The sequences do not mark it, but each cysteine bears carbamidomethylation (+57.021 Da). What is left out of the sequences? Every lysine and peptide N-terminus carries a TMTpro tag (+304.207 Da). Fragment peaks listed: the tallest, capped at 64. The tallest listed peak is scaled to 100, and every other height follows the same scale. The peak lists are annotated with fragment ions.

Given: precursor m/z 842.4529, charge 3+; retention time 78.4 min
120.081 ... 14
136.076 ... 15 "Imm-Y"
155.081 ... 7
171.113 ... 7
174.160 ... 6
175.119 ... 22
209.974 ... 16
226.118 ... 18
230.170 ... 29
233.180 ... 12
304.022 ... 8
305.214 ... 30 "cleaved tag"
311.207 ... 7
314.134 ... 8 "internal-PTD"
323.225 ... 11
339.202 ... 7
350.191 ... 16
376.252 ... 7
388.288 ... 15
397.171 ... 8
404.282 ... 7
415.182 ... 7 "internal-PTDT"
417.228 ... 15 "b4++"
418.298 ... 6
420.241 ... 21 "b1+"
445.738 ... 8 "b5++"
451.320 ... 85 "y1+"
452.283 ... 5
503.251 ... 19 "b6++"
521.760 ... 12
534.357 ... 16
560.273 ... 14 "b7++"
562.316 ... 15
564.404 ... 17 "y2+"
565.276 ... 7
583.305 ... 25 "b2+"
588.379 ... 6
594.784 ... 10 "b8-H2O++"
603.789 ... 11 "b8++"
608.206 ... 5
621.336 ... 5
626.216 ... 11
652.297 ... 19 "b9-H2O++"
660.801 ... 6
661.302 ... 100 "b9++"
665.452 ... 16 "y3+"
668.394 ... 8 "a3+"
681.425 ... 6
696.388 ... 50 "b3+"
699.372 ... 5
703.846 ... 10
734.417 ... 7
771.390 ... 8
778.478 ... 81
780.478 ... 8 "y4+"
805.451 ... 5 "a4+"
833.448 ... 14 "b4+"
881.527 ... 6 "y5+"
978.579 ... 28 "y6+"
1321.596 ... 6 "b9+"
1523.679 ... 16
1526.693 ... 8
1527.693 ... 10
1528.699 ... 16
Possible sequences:
1) DYLHGDNSDIIPTDTIK, 99%
Chemical formula: C99[13C]14H179N23[15N]4O37
Monoisotopic mass: 2524.3306 Da
Precursor error: +2.5 ppm
Bonds covered: 15 of 16
Source protein: Uricase (Uox, P09118)
Location: 56-72
Organism: Rattus norvegicus
Measured neutral mass: 2524.337 Da
Order not fixed by the main ion series: none

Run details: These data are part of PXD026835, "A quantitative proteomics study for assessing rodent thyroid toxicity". Taxon: Rattus norvegicus. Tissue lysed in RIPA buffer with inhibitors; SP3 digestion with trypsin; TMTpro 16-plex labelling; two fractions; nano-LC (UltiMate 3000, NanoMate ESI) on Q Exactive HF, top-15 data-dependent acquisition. Sample conditions: strain: Wistar (RjHan:WI), male; material: liver; fraction: 2. Protease: trypsin. Fragment spectra were generated by HCD and measured on Q Exactive HF.